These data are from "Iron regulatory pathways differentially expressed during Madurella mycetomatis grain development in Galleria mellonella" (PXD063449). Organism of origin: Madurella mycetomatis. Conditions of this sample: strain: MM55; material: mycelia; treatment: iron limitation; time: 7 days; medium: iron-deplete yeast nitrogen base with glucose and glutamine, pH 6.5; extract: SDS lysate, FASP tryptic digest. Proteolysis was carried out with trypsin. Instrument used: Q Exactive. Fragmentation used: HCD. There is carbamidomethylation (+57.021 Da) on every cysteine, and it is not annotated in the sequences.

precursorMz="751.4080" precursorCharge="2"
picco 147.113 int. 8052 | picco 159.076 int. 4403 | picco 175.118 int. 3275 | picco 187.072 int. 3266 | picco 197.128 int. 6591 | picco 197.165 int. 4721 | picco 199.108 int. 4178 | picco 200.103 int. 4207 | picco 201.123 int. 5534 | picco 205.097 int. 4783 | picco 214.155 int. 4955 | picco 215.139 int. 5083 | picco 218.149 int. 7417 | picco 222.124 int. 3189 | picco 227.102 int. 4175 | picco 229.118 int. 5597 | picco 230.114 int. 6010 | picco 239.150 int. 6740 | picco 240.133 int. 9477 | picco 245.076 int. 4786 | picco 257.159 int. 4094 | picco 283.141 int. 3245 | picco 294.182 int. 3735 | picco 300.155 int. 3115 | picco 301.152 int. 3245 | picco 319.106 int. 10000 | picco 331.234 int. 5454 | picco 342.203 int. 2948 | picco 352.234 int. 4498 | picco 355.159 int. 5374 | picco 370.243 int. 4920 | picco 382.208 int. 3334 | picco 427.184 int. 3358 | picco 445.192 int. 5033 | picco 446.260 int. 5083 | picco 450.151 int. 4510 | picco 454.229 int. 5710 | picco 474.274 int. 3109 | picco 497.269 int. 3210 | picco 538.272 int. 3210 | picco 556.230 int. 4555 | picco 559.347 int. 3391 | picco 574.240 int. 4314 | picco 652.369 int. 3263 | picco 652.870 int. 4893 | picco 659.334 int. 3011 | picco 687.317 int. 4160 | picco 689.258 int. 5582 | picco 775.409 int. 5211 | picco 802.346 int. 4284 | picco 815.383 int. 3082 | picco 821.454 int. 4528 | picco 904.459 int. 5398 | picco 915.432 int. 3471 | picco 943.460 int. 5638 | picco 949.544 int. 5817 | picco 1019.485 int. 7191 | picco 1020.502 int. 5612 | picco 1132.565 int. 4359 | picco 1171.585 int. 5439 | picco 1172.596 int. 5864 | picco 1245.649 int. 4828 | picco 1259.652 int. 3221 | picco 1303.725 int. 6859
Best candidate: KQLIDESELDLAK
Confidence in the match: almost certain
Calculated mass: 1500.8035 Da; Explained intensity: 39%; Bonds covered: 10 of 12; Species: Madurella mycetomatis; Termini: one end was not made by the enzyme; Stretches of unproven order: K1-Q2, S7-E8
What each peak is: 147.11 -> y1; 201.12 -> y2-NH3; 218.15 -> y2; 239.15 -> b2-H2O; 240.13 -> b2-NH3; 257.16 -> b2; 300.16 -> int(DLA); 331.23 -> y3; 342.20 -> int(LID); 352.23 -> b3-H2O; 370.24 -> b3; 445.19 -> int(IDES); 446.26 -> y4; 559.35 -> y5; 775.41 -> y7; 904.46 -> y8; 943.46 -> b8; 1019.49 -> y9; 1132.57 -> y10; 1171.59 -> b10; 1172.60 -> b10 iso1; 1245.65 -> y11